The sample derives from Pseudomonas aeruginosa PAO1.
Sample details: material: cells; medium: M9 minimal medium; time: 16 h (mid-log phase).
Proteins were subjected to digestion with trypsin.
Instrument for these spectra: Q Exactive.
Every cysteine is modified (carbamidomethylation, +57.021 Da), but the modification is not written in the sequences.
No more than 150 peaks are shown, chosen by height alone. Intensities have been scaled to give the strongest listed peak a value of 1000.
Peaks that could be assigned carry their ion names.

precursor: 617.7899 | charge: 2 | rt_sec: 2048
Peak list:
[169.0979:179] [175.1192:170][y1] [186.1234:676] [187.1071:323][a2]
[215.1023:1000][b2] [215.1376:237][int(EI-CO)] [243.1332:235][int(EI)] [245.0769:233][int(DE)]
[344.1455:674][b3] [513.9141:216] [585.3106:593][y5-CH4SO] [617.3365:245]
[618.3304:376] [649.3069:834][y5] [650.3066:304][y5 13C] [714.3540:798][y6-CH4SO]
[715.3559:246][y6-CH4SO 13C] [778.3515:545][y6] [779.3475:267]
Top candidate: VDEIEAQQM[+15.9949]R - 99%
Modifications: oxidation on M9
Molecular formula: C49H83N15O20S
Calculated monoisotopic mass: 1233.5660 Da
Error: -0.6 ppm
Share of listed intensity explained: 76%
Species: Pseudomonas aeruginosa
Stretches of unproven order: V1-D2, A6-M9